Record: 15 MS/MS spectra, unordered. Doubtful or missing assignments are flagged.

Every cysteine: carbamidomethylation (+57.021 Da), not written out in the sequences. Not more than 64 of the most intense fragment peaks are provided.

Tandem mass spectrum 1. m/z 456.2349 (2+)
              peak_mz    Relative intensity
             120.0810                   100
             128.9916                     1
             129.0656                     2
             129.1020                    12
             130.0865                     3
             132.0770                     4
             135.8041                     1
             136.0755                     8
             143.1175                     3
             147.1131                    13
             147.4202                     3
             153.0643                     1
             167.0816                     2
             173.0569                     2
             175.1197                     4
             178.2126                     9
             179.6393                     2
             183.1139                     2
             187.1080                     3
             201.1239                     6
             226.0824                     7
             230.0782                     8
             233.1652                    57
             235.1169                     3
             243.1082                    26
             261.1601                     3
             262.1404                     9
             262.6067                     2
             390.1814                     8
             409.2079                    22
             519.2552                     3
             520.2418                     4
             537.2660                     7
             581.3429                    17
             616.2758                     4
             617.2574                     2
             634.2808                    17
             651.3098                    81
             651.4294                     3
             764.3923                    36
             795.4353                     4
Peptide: FLNQFDK
Conf.: 0.98
Lower-ranked matches: none close
Species: Trichoplusia ni
Peak identities:
120.0810: immonium F
651.3098: y5
233.1652: a2
764.3923: y6
243.1082: int NQ
409.2079: y3
634.2808: y5-NH3
147.1131: y1
129.1020: y1-H2O
262.1404: y2
537.2660: y4
520.2418: y4-NH3
261.1601: b2
519.2552: y4-H2O
130.0865: y1-NH3

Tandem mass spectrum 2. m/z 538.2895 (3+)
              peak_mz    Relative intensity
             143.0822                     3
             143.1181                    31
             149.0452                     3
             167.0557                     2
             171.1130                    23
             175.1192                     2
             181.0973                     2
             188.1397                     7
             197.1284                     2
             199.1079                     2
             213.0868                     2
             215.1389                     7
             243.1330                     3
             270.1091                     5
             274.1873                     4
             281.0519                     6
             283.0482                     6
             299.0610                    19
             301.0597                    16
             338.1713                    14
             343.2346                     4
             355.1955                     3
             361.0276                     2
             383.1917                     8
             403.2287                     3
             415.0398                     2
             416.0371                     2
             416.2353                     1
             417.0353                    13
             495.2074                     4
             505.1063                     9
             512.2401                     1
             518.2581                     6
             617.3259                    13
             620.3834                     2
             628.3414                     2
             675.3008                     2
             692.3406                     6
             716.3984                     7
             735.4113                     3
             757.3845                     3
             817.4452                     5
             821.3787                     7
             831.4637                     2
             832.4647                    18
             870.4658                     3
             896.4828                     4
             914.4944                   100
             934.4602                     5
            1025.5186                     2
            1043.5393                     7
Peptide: unidentified

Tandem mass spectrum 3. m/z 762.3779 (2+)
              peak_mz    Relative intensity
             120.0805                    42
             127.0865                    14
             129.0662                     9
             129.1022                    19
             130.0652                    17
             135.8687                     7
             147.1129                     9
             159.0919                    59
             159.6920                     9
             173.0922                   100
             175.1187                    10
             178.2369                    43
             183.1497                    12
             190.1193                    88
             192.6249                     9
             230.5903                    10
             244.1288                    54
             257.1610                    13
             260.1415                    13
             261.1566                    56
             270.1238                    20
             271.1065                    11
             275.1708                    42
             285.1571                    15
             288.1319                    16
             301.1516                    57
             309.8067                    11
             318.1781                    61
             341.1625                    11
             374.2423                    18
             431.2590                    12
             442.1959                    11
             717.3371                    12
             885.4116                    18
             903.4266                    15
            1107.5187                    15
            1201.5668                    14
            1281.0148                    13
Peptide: no confident match

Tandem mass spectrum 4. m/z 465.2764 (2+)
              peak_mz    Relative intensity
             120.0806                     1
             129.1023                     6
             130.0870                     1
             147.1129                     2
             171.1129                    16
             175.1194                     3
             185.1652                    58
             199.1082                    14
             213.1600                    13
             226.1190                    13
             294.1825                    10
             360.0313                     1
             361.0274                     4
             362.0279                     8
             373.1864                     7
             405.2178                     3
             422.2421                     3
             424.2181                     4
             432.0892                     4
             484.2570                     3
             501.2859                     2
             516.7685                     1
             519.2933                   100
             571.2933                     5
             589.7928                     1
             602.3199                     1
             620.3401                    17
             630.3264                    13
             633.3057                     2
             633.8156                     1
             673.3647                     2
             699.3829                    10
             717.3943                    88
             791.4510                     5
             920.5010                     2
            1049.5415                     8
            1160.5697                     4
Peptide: VIPTPQFK
Conf.: 0.98
Lower-ranked matches: none close
Species: Trichoplusia ni
Peak identities:
519.2933: y4
717.3943: y6
185.1652: a2
620.3401: y5
171.1129: int PT-CO
199.1082: int PT
226.1190: int PQ
213.1600: b2
699.3829: y6-H2O
294.1825: y2
373.1864: int PQF
129.1023: y1-H2O
424.2181: int PTPQ
405.2178: y3-NH3
422.2421: y3
501.2859: y4-H2O
147.1129: y1
120.0806: immonium F
130.0870: y1-NH3

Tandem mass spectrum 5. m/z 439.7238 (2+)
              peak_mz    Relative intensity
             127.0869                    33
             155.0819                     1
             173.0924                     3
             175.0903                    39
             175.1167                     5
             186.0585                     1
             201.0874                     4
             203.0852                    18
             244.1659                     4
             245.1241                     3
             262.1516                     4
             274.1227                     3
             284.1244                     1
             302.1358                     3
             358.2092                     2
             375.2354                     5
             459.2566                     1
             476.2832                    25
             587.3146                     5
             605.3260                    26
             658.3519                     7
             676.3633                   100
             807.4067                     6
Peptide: AMAETLSR
Conf.: 0.99
Lower-ranked matches: none close
Species: Trichoplusia ni
Peak identities:
676.3633: y6
175.0903: a2
605.3260: y5
476.2832: y4
203.0852: b2
658.3519: y6-H2O
807.4067: y7
175.1167: y1
587.3146: y5-H2O
375.2354: y3
201.0874: int AE
262.1516: y2
245.1241: y2-NH3
274.1227: b3
173.0924: int AE-CO
302.1358: int AET
358.2092: y3-NH3
284.1244: int AET-H2O
459.2566: y4-NH3

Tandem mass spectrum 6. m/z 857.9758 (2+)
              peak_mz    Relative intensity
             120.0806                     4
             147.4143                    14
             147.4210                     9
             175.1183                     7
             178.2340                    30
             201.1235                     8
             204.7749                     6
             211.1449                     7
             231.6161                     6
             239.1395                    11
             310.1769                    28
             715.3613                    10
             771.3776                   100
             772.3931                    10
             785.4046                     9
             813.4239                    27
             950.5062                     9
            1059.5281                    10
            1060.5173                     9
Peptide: unknown

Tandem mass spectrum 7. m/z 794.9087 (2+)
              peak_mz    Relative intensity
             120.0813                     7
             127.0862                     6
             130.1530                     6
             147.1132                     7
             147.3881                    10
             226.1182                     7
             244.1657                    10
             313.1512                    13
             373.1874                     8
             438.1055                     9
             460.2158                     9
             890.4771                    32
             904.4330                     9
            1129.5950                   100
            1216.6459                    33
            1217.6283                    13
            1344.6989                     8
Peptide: FPQSPAAGPYLTPSR
Conf.: 0.90
Lower-ranked matches: none close
Peak identities:
1129.5950: y11
1216.6459: y12
890.4771: y8
313.1512: int PQS
460.2158: b4
1344.6989: y13
373.1874: b3
226.1182: int PQ
120.0813: immonium F

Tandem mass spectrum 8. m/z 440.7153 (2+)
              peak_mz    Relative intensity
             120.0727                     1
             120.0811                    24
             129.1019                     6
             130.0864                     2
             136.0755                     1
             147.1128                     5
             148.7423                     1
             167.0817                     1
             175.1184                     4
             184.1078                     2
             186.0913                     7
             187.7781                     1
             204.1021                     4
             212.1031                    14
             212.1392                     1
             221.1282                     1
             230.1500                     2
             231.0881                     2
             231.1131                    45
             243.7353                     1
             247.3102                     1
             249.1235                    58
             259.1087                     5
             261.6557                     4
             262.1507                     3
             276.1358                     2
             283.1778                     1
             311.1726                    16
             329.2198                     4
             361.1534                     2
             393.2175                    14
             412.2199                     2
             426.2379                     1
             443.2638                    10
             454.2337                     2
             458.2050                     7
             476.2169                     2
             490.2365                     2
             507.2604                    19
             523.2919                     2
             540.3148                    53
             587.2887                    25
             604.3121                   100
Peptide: EFPNVM(+15.99)K
Conf.: 0.90
Lower-ranked matches: none close
Species: Trichoplusia ni
Peak identities:
604.3121: y5
249.1235: a2
540.3148: y5-CH4SO
587.2887: b5
120.0811: immonium F
507.2604: y4
311.1726: int PNV
212.1031: int PN
393.2175: y3
443.2638: y4-CH4SO
458.2050: int PNVM(+15.99)
129.1019: y1-H2O
147.1128: y1
259.1087: b2-H2O
329.2198: y3-CH4SO
230.1500: y2-CH4SO
361.1534: int NVM(+15.99)
490.2365: y4-NH3
276.1358: y2-H2O
184.1078: int PN-CO
130.0864: y1-NH3

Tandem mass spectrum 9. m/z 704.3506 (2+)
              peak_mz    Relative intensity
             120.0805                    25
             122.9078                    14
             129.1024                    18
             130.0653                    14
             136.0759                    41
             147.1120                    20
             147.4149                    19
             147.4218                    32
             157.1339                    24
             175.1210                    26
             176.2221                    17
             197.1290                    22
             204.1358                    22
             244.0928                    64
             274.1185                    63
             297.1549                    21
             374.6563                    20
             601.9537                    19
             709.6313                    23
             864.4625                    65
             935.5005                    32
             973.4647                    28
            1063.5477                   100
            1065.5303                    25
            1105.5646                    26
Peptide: no confident match

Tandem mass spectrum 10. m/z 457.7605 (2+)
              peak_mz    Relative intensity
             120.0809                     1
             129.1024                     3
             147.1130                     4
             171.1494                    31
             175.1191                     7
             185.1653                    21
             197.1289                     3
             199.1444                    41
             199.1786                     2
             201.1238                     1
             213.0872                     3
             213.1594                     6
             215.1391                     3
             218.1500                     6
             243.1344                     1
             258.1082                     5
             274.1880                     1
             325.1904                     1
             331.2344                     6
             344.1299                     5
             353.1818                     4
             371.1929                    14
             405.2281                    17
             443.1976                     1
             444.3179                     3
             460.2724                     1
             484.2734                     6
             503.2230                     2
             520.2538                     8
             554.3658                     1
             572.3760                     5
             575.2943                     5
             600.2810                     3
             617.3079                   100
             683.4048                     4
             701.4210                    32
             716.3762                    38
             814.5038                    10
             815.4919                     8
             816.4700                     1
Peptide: VVVPDMVR
Conf.: 0.98
Lower-ranked matches: none close
Species: Trichoplusia ni
Peak identities:
617.3079: y5
199.1444: b2
716.3762: y6
171.1494: a2
405.2281: y3
520.2538: y4
175.1191: y1
344.1299: int PDM
213.0872: int PD
600.2810: y5-NH3
197.1289: int VP
443.1976: int VPDM
274.1880: y2

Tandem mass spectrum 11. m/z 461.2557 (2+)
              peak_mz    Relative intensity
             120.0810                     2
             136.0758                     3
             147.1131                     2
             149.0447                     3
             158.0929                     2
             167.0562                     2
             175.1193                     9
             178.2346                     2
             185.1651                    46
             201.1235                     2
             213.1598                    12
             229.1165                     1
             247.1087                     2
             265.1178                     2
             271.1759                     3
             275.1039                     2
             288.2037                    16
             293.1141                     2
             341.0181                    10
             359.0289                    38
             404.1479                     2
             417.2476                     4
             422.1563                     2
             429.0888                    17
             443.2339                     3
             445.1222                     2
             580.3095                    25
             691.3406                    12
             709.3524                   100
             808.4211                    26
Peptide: LVEYELR
Conf.: 0.98
Lower-ranked matches: none close
Species: Trichoplusia ni
Peak identities:
709.3524: y5
185.1651: a2
808.4211: y6
580.3095: y4
288.2037: y2
691.3406: y5-H2O
213.1598: b2
175.1193: y1
417.2476: y3
271.1759: y2-NH3
136.0758: immonium Y
158.0929: y1-NH3
422.1563: int EYE
201.1235: int VE-CO
293.1141: int EY
275.1039: int EY-H2O
404.1479: int EYE-H2O
265.1178: int EY-CO
229.1165: int VE

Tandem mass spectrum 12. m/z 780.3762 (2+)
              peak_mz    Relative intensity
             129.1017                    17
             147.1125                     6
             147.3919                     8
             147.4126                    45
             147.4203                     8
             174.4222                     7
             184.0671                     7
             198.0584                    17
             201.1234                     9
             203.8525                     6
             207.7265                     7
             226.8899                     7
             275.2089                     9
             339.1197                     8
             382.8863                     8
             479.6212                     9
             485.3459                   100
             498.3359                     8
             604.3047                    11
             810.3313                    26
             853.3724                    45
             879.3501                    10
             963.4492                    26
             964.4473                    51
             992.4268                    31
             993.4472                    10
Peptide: no reliable match

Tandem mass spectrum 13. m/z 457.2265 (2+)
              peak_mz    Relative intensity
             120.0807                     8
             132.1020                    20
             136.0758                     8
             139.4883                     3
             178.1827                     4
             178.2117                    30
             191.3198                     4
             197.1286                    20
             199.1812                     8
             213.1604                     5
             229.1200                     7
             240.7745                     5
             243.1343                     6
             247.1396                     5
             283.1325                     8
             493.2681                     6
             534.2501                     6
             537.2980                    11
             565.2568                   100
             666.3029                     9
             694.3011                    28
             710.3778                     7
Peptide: unassigned

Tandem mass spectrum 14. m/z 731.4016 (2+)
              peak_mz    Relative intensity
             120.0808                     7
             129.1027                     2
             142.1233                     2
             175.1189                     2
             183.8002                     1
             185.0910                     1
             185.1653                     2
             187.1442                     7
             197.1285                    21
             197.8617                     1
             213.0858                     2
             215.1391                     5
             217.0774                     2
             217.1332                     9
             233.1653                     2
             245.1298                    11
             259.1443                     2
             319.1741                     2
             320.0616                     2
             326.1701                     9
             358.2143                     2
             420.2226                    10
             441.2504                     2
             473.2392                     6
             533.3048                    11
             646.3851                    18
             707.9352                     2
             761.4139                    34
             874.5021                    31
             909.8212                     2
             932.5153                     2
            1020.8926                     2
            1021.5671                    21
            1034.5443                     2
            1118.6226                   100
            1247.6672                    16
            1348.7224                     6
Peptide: ITELADLLTM(+15.99)LGR
Conf.: 0.50
Lower-ranked matches: none close
Peak identities:
1118.6226: y10
197.1285: b2-H2O
1247.6672: y11
326.1701: b3-H2O
187.1442: a2
1348.7224: y12
215.1391: b2
175.1189: y1

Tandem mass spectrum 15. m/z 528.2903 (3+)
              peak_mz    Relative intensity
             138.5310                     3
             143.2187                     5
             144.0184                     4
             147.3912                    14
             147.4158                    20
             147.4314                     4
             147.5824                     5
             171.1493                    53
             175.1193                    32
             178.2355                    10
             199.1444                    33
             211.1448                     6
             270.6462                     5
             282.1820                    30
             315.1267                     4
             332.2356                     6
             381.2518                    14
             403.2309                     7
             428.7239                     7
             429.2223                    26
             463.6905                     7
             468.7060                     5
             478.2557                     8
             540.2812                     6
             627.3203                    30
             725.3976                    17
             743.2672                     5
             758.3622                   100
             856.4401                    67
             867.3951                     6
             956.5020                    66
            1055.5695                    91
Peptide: unidentified

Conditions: Species in the dataset: Spodoptera frugiperda and Trichoplusia ni. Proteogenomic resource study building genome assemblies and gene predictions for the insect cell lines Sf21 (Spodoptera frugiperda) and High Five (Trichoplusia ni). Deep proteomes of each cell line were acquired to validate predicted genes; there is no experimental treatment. enzyme=trypsin. Fragment peaks have been charge-reduced to 1+ wherever their charge could be determined.